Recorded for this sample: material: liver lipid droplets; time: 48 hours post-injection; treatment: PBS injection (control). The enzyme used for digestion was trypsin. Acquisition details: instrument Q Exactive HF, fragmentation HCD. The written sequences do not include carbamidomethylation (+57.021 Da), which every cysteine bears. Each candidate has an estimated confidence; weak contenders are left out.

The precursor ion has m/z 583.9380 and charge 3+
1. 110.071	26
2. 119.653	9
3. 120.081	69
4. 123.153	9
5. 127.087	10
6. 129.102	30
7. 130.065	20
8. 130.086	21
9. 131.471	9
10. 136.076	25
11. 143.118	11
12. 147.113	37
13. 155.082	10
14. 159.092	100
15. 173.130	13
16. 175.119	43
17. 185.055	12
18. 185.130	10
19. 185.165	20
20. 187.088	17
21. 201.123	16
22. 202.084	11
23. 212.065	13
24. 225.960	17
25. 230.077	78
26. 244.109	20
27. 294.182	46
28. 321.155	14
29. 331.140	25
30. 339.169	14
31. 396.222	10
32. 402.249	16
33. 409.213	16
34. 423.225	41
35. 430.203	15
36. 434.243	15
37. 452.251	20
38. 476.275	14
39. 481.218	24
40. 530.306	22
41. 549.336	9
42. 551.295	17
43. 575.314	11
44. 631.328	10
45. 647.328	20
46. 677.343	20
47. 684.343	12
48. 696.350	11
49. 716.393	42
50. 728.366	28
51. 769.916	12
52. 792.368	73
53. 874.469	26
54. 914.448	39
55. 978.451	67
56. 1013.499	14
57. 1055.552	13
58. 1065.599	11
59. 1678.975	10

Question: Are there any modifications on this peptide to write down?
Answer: Yes. Present: oxidation on M10.

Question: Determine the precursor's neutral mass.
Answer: Applying (m/z − 1.00728) × 3 yields 1748.792 Da.

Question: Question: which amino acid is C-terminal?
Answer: Arginine (R).

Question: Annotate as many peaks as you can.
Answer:
159.092 → imm W
175.119 → y1
202.084 → a2
212.065 → b2-H2O
230.077 → b2
331.140 → internal SGW
402.249 → y3
481.218 → y7-NH3++
530.306 → y4
677.343 → y5
728.366 → y6-CH4SO
792.368 → y6
914.448 → y7-CH4SO
978.451 → y7

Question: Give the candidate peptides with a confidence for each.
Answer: DNISGWVWDM(+15.99)QQVR (prob. 99%)

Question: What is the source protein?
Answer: Uncharacterized protein (F2P81_000476, A0A6A4TL87), residues 418 to 431 (other genes whose proteins hold it: 4).

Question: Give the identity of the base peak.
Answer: m/z 159.092 is assigned as imm W, that is, the immonium ion of tryptophan.